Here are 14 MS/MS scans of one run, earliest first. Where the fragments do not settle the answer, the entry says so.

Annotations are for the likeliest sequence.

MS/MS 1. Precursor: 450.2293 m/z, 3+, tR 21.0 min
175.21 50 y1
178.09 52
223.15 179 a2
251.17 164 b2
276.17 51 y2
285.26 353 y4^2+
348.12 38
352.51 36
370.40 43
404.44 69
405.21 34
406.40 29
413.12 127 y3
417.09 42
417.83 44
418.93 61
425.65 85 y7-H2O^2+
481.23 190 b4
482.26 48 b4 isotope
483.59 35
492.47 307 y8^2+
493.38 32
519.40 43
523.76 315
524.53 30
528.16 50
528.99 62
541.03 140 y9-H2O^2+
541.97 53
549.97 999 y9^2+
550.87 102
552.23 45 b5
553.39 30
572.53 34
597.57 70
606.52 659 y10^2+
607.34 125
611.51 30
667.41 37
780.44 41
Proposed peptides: {"HIDDAIDRHTR": "99%"}
Monoisotopic mass: 1347.6644 Da; Mass error: +1.3 ppm; Bonds covered: 9 of 10

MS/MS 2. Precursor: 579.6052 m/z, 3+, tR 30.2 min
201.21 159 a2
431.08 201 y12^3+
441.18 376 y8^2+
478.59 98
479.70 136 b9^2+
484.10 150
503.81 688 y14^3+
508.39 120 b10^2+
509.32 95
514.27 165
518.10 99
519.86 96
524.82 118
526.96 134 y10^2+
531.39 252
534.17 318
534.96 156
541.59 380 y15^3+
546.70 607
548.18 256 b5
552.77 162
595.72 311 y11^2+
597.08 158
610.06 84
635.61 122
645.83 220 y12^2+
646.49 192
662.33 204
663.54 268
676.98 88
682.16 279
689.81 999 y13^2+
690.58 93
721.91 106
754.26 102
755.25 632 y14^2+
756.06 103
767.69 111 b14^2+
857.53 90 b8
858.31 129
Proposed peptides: {"DLMSTHGDTGRQYAGK": "99%"}
Monoisotopic mass: 1735.7948 Da; Mass error: -0.6 ppm; Bonds covered: 10 of 15

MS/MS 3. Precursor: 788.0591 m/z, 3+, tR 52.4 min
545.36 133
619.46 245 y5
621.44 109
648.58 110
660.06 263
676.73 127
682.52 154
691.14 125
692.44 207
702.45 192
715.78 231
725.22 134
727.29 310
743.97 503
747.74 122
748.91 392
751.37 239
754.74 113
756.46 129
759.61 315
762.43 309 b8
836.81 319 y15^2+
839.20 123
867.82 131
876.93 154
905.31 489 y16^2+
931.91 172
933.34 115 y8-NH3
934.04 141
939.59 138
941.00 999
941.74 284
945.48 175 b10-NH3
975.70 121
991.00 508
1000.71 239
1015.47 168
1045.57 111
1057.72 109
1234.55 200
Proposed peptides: {"LAAQVAHASLSAYEDTDSQTRK": "60%"}

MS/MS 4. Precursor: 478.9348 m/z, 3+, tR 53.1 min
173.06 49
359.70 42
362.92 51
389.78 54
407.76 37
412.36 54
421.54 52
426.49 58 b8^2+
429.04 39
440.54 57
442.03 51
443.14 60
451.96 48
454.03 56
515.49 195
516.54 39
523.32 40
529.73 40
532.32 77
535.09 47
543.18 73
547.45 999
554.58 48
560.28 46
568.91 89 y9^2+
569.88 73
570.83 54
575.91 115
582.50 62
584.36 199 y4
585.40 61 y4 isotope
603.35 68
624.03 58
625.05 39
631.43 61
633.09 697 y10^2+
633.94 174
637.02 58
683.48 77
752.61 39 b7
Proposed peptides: {"AVKRPSIVDYMR": "90%"}
Monoisotopic mass: 1433.7813 Da; Mass error: +0.9 ppm; Bonds covered: 4 of 11

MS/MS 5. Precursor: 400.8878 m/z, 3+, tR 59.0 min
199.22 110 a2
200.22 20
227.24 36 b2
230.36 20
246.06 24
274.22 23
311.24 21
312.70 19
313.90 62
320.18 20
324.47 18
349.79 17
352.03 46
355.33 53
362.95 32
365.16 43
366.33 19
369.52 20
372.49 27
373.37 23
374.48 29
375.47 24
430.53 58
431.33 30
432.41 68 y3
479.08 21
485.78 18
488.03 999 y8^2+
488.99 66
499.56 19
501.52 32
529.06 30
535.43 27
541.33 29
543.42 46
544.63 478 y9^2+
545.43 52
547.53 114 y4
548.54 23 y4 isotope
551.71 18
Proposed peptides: {"LLDRGVDWAR": "99%"}
Monoisotopic mass: 1199.6411 Da; Mass error: +0.4 ppm; Bonds covered: 4 of 9

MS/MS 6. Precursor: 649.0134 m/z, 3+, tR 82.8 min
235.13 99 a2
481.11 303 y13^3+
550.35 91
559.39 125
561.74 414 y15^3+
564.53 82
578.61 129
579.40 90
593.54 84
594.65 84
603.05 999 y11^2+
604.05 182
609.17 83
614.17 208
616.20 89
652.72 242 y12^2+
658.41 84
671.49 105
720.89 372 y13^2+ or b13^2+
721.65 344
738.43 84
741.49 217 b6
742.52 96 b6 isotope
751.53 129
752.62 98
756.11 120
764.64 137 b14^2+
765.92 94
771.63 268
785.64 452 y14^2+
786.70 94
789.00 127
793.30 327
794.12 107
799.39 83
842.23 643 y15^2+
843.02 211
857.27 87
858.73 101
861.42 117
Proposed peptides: {"YVLEHVGPGVIFESSRR": "90%"}
Monoisotopic mass: 1944.0217 Da; Mass error: -1.7 ppm; Bonds covered: 6 of 16

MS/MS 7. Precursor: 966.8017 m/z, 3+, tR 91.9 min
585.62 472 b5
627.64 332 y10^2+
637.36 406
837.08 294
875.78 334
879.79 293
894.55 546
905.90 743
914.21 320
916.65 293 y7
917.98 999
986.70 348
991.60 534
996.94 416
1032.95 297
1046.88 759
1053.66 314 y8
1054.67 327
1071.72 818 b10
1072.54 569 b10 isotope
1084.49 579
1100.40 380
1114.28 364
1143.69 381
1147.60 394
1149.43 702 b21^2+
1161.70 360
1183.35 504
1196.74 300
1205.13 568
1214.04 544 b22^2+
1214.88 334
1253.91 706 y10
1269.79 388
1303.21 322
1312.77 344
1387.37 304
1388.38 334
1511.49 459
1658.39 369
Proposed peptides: {"VVRDDEGNDAFAVGTVTVHWKEPVEE": "90%"}
Monoisotopic mass: 2897.3832 Da; Mass error: +0.0 ppm; Bonds covered: 7 of 25; Protein's organism: Haloferax volcanii

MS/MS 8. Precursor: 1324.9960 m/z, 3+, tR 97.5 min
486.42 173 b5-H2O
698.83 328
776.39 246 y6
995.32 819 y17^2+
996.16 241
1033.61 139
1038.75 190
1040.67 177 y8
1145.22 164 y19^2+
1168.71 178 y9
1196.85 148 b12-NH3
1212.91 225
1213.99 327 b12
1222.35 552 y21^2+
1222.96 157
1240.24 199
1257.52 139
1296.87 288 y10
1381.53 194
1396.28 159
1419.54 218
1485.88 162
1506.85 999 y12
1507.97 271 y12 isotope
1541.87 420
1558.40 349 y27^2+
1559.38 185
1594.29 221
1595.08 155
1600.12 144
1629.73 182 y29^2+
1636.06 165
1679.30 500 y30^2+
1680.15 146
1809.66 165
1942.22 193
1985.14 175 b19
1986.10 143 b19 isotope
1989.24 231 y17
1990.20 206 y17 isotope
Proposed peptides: {"TGTPFIVAANKIDTTPGWNPQEGAPIQKTYEEQSQR": "90%"}
Monoisotopic mass: 3971.9654 Da; Mass error: +0.2 ppm; Bonds covered: 12 of 35; Protein's organism: Haloferax volcanii

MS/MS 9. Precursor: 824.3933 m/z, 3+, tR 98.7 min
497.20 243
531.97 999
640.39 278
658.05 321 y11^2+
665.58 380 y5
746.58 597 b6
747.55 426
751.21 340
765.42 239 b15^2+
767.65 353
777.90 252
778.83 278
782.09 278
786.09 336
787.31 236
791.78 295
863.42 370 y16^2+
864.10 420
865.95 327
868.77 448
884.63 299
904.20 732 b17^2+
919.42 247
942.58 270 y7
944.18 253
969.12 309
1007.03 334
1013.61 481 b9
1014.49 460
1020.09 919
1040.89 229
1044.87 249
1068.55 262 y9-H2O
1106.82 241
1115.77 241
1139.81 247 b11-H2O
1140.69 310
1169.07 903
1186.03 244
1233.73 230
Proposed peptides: {"AHLFNYPGIGSIDGSNYM(+15.99)ETLR": "90%"}
Monoisotopic mass: 2470.1587 Da; Mass error: -0.3 ppm; Bonds covered: 5 of 21

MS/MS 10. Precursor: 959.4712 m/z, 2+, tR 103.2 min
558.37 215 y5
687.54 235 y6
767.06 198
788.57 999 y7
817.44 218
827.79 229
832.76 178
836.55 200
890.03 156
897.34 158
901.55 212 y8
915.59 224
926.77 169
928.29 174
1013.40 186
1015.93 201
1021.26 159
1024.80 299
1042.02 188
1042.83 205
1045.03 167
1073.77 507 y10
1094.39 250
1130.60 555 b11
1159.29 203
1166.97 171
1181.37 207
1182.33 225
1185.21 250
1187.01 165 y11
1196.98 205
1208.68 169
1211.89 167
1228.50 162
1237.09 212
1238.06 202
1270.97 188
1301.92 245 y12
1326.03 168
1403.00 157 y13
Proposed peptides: {"DLGETTDLDGLTEGNLVR": "90%"}
Monoisotopic mass: 1916.9327 Da; Mass error: -2.5 ppm; Bonds covered: 8 of 17

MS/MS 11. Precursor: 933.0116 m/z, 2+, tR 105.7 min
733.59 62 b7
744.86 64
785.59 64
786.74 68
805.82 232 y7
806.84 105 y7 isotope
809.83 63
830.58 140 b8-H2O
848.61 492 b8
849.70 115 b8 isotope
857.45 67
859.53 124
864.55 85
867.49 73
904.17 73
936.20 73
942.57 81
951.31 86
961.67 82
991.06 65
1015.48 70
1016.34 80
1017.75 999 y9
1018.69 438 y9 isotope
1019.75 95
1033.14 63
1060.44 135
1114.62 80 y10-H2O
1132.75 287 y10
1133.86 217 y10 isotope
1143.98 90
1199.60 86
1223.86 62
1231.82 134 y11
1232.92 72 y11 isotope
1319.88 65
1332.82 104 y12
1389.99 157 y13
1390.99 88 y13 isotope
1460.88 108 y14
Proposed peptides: {"KLYAGTVDPDVTVLFAR": "90%"}
Monoisotopic mass: 1864.0094 Da; Mass error: -0.4 ppm; Bonds covered: 7 of 16; Protein's organism: Haloferax volcanii

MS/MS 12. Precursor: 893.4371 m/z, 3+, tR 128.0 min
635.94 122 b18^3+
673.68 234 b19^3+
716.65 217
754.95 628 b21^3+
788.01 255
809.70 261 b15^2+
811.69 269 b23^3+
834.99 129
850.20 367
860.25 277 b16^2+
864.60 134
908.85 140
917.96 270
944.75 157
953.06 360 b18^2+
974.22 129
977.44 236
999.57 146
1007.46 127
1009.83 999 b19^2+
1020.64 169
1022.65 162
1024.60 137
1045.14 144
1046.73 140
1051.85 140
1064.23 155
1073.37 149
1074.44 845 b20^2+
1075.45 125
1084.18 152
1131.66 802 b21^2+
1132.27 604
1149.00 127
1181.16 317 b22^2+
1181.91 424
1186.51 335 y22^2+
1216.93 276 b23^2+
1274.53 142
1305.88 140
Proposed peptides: {"IGHMGEHDVESIKALTDAIEDVADL": "90%"}
Monoisotopic mass: 2677.2905 Da; Mass error: -0.4 ppm; Bonds covered: 9 of 24

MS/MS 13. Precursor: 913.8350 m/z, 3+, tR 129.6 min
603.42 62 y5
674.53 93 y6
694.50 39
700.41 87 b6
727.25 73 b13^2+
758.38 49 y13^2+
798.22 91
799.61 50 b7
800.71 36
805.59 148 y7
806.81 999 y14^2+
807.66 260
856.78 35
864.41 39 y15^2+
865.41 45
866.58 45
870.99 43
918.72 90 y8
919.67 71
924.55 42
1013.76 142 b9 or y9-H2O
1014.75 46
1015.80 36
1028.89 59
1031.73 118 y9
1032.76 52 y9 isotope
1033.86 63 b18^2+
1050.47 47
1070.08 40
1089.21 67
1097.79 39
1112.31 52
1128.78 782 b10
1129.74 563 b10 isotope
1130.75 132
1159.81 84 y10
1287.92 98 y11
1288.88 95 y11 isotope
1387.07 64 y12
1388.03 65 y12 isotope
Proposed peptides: {"LFARPDVVDDPKVQQLLMALESVR": "99%"}
Monoisotopic mass: 2738.4789 Da; Mass error: +1.6 ppm; Bonds covered: 13 of 23; Protein's organism: Haloferax volcanii

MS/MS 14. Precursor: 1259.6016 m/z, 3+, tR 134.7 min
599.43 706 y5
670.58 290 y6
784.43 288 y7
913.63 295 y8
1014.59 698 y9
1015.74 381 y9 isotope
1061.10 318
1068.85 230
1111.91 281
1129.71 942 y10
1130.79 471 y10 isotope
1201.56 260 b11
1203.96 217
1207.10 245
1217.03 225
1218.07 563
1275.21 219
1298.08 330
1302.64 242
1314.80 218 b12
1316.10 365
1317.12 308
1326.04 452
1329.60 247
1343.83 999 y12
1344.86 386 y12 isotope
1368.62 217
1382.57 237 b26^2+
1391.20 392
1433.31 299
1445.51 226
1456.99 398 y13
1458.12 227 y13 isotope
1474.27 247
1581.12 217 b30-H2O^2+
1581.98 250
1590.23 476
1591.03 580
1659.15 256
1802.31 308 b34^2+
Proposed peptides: {"VDVRTGDITDELDDLADSGFDALTLDTENAPEVVR": "90%"}
Monoisotopic mass: 3775.7912 Da; Mass error: -2.2 ppm; Bonds covered: 11 of 34

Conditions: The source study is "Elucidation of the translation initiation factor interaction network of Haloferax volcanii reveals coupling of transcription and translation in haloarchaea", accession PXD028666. Sample: Haloferax volcanii. The sample: material: cytoplasmic extract, nickel affinity eluate; extract: His6-tag co-affinity isolation, tryptic digest. The proteins were cleaved with trypsin. Acquired on LTQ Orbitrap Velos with CID. The fragment scans are low resolution (about ±0.5 m/z).